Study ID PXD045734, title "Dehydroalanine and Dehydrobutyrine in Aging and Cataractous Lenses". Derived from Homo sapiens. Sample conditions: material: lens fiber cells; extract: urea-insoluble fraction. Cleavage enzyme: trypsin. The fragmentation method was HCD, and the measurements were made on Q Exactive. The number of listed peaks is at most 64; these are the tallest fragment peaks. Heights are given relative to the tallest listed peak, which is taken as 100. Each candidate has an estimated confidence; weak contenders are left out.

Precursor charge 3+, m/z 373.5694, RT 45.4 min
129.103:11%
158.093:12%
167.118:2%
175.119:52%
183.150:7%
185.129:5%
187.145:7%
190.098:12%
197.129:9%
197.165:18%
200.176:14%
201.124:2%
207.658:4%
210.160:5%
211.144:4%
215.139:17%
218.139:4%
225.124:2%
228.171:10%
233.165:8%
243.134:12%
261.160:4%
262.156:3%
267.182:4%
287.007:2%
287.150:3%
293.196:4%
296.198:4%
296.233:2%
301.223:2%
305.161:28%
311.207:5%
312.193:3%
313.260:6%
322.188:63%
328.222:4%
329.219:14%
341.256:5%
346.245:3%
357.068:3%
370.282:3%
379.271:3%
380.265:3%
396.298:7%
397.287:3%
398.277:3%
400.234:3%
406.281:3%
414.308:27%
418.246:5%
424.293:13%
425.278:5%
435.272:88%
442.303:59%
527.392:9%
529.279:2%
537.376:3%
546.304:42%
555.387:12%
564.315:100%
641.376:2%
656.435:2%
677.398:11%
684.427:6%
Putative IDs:
1. KVTILELFR - firm, 99%
Modified residues: none
Molecular formula: C53H91N13O13
Monoisotopic mass: 1117.6859 Da
Intensity explained: 84%
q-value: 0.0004
From protein: Solute carrier family 2, facilitated glucose transporter member 1 (SLC2A1, P11166)
Species: Homo sapiens
Measured neutral mass: 1117.686 Da
Residues whose order the peaks leave open: K1-V2
Identified fragments:
158.093,y1-NH3
175.119,y1
187.145,internal-TI-CO
197.129,internal-TI-H2O
200.176,a2
201.124,internal-VT
210.160,b2-H2O
211.144,b2-NH3
215.139,internal-TI
218.139,y3 2+
225.124,internal-LE-H2O
228.171,b2
233.165,internal-LF-CO
243.134,internal-LE
261.160,internal-LF
301.223,a3
305.161,y2-NH3
311.207,b3-H2O
312.193,b3-NH3
322.188,y2
328.222,internal-TIL
329.219,b3
414.308,a4
418.246,y3-NH3
424.293,b4-H2O
425.278,b4-NH3
435.272,y3
442.303,b4
527.392,a5
537.376,b5-H2O
546.304,y4-H2O
555.387,b5
564.315,y4
656.435,a6
677.398,y5
684.427,b6